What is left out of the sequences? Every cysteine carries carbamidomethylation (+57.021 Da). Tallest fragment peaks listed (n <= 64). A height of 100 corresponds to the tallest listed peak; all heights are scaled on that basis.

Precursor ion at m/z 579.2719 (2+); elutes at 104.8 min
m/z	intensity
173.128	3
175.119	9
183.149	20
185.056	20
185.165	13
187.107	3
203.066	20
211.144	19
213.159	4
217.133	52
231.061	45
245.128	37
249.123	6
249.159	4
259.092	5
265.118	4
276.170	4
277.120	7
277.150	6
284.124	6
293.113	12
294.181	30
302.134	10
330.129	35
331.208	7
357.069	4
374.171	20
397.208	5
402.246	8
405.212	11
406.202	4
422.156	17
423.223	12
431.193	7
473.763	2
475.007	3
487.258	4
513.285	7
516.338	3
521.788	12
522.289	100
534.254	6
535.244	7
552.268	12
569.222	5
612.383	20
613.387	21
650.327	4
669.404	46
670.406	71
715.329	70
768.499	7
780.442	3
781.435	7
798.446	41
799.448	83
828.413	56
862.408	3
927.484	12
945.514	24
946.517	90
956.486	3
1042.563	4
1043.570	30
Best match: DDVIYEEFK (high)
Matched intensity: 29%
Bond coverage: 6 of 8
Observed mass: 1156.529 Da
Cleavage: one end was not made by the enzyme
Stretches of unproven order: F8-K9
Marked peaks:
203.07 a_2
231.06 b_2
276.17 y_2-H2O
294.18 y_2
302.13 a_3
330.13 b_3
405.21 y_3-H2O
422.16 int(YEE)
423.22 y_3
534.25 y_4-H2O
535.24 y_4-NH3
552.27 y_4
569.22 int(YEEF)
715.33 y_5
828.41 y_6
927.48 y_7

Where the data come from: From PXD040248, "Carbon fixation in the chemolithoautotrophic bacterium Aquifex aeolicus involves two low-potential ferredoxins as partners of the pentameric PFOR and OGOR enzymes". The sample originates from Aquifex aeolicus. The digest was prepared with trypsin. MS2 spectra: HCD, acquired on Q Exactive.